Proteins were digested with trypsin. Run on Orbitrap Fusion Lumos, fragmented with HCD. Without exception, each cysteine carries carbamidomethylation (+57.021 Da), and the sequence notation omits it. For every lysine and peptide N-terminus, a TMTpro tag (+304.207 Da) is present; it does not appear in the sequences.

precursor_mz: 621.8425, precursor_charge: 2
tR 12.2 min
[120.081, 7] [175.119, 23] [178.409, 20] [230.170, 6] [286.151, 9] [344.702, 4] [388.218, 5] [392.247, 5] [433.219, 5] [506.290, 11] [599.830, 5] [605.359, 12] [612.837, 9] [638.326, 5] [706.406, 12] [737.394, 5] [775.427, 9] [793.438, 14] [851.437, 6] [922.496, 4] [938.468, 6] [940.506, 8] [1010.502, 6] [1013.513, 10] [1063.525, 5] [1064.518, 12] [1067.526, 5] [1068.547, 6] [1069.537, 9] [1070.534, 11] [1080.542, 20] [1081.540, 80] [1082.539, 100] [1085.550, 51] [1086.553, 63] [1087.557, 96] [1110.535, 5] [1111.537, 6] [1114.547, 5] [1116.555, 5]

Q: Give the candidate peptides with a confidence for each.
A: SNVTSFQR 99%

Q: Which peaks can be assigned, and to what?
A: 120.081 = immonium F; 175.119 = y1+; 286.151 = y2-NH3+; 392.247 = b1+; 433.219 = y3-NH3+; 506.290 = b2+; 605.359 = b3+; 612.837 = p-H2O++; 638.326 = y5+; 706.406 = b4+; 737.394 = y6+; 775.427 = b5-H2O+; 793.438 = b5+; 851.437 = y7+; 922.496 = b6-H2O+; 940.506 = b6+

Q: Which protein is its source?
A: Elongator complex protein 4 (ELP4, Q96EB1), residues 24 to 31.